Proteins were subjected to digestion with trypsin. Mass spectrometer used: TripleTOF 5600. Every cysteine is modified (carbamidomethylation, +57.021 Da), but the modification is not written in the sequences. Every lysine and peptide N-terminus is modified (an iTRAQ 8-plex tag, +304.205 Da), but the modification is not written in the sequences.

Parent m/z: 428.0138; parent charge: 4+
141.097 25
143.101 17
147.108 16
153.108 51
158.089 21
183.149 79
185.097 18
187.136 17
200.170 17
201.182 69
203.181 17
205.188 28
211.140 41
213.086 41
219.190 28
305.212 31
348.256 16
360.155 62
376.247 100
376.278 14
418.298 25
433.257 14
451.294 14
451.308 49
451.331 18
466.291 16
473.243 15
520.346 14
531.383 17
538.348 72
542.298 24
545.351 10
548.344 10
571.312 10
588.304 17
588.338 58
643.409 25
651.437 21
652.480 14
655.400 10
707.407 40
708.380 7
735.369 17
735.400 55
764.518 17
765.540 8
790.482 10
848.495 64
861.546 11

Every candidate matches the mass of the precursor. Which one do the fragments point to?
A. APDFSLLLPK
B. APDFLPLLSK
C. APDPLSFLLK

B fits best. b and y ions with a match: 3 for A, 7 for B and 2 for C.

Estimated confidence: 99%
Assigned peaks: 305.21 (cleaved tag), 348.26 (a1), 360.16 (internal PDF), 376.25 (b1), 473.24 (internal PDFL), 520.35 (y2-H2O), 538.35 (y2), 588.34 (b3), 651.44 (y3), 707.41 (a4), 735.40 (b4), 764.52 (y4), 848.50 (b5)